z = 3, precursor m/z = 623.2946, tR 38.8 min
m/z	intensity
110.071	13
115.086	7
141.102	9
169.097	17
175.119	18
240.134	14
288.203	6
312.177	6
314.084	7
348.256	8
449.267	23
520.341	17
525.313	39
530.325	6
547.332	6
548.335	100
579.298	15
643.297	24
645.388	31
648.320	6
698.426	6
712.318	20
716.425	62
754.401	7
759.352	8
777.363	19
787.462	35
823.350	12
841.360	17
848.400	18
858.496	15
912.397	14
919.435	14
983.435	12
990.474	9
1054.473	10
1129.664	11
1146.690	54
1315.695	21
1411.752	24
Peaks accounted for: y1 = 175.12, y2 = 312.18, y5 = 643.30, b2 = 449.27, b3 = 548.34, b4 = 645.39, b5 = 716.43, b6 = 787.46, b7 = 858.50, y5-CH4SO = 579.30, y6-H3PO4 = 712.32, y7-H3PO4 = 841.36, y8-H3PO4 = 912.40, y9-H3PO4 = 983.44, y10-H3PO4 = 1054.47, b3-H2O = 530.33, a3 = 520.34, int PA-CO = 141.10, int PA = 169.10, int PAA = 240.13, imm H = 110.07
Putative peptide: [TMTpro]-GSVPAAAAES[Phospho]PSM[Oxidation]HR (98%)
Mods: a TMTpro tag on the N-terminus, phosphorylation on S10 and oxidation on M13
Elemental formula: C68[13C]7H124N21[15N]2O28PS
Theoretical neutral mass: 1866.8620 Da
Mass error: -0.0 ppm
Bond coverage: 9 of 14
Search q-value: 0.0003
Source protein: Piccolo (presynaptic cytomatrix protein) (Pclo, F1M7V4)
Position in protein: 66-80
Protein's organism: Rattus norvegicus

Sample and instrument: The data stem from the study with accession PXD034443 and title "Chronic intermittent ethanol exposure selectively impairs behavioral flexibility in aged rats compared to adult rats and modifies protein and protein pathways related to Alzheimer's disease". Derived from Rattus norvegicus. The sample: material: hippocampus; time: aged (70 weeks old at start); extract: phosphopeptide enrichment; tmt mix: ethanol gavage and water gavage rats; fraction: 5. Protease for the digest: trypsin. Instrument used: Q Exactive HF.